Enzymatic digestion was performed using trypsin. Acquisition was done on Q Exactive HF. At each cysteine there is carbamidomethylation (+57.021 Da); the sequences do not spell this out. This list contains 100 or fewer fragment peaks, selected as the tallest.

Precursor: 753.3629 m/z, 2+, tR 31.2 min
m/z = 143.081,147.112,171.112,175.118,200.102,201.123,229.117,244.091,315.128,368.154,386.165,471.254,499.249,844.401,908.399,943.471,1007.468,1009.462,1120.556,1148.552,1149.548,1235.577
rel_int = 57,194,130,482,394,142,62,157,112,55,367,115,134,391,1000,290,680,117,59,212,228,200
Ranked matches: {"AAGADIVGM(+15.99)EDLAEK": 0.99}
Molecular formula: C62H104N16O25S
Calculated mass: 1504.7079 Da
Share of listed intensity explained: 79%
Annotated peaks: y8 = 908.399 | y9 = 1007.468 | b3 = 200.102 | y8-CH4SO = 844.401 | b5 = 386.165 | y9-CH4SO = 943.471 | y11 = 1235.577 | y1 = 147.112 | internal-GAD = 244.091 | internal-DI-CO = 201.123 | b6 = 499.249 | a6 = 471.254 | internal-AGAD = 315.128 | internal-DI = 229.117 | y10 = 1120.556 | b2 = 143.081 | b5-H2O = 368.154